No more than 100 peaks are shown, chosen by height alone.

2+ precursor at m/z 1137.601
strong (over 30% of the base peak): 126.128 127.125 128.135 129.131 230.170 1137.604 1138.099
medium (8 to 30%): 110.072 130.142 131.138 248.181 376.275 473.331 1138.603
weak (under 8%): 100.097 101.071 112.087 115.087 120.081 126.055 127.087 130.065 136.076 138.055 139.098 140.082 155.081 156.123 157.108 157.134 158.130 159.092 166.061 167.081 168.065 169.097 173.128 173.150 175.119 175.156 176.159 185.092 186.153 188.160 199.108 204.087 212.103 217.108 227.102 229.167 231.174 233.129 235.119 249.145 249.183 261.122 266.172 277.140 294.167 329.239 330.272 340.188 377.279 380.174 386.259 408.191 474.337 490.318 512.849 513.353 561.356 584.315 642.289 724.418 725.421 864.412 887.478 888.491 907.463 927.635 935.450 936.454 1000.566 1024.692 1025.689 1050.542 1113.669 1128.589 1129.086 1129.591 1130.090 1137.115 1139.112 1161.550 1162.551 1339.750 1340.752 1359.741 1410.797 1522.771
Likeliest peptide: RHPYFYAPELLYYANK(tmt)
Conf.: confident
Mods: a TMT 6/10/11-plex tag on K16 | Formula: C108[13C]4H157N24[15N]O26 | Theoretical neutral mass: 2273.1836 Da | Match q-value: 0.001 | From protein: Albumin (ALB, P02769) | Residues: 168-183 | Order not shown by the fragments: R1-H2, P3-Y6, P8-E9
Annotation:
reporter	129.131
precursor(2+) M+1	1138.099
precursor(2+)	1137.604
intact tag	230.170
reporter	126.128
reporter	128.135
reporter	127.125
precursor(2+) M+2	1138.603
reporter	130.142
reporter	131.138
y(1)	376.275
imm. H	110.072
imm. Y	136.076
precursor-NH3(2+)	1129.086
imm. F	120.081
b(2)-NH3	277.140
precursor-NH3(2+) M+1	1129.591
precursor(2+) M+3	1139.112
y(2)	490.318
y(3)	561.356
y(4)	724.418
b(2)	294.167
intact tag M+1	231.174
y(5)	887.478
y(9)	1339.750
precursor-NH3(2+) M+2	1130.090
b(7)	935.450
imm. R-NH3	112.087
b(9)	1161.550
int PEL	340.188
int PYF	408.191
y(6)	1000.566
a(7)	907.463
y(9) M+1	1340.752
y(1) M+1	377.279
b(7) M+1	936.454
b(6)	864.412
int PYFYA	642.289
y(15)-H2O(2+)	1050.542
a(2)	266.172
b(9) M+1	1162.551
precursor-H2O(2+)	1128.589
y(4) M+1	725.421

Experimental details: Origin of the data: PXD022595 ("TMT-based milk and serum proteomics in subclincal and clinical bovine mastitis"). The specimen is from Bos taurus. Recorded for this sample: material: serum. Proteolytic enzyme: trypsin. The measurements were made on Q Exactive.